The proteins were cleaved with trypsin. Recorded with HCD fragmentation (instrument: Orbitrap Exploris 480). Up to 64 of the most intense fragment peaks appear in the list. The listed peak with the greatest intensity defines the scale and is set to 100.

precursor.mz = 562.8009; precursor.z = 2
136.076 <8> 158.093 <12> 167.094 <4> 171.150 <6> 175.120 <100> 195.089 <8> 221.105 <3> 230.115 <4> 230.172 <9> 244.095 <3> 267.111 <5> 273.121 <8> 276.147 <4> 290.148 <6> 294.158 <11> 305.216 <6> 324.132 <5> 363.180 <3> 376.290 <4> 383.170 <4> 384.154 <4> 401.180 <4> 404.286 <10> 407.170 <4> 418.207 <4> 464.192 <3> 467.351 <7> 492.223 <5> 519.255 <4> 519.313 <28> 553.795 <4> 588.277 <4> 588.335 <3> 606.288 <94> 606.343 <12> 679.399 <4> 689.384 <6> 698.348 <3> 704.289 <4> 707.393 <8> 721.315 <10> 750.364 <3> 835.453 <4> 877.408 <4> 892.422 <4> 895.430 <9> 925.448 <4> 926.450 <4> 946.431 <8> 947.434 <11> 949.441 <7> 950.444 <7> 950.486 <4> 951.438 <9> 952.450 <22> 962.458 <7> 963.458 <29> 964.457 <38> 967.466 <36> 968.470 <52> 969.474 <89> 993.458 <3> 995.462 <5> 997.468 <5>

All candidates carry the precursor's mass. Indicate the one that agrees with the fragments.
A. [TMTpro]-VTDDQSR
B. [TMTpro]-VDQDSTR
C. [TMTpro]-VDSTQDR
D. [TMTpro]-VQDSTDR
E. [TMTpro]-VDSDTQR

C = [TMTpro]-VDSTQDR. Count of matched b and y ions: 4 for A, 6 for B, 12 for C, 6 for D and 8 for E.

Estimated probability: 0.99
Peaks accounted for: y1 at 175.120, y5 at 606.288, b2 at 519.313, y1-NH3 at 158.093, b3 at 606.343, b1 at 404.286, y6 at 721.315, y2-NH3 at 273.121, b4 at 707.393, intact tag at 305.216, y2 at 290.148, b4-H2O at 689.384, y4 at 519.255, y3 at 418.207, b6 at 950.486, y5-H2O at 588.277, a1 at 376.290, int(TQ) at 230.115, b5 at 835.453, parent-H2O^2 at 553.795, a4 at 679.399, y6-NH3 at 704.289, y3-NH3 at 401.180, int(QD) at 244.095, b3-H2O at 588.335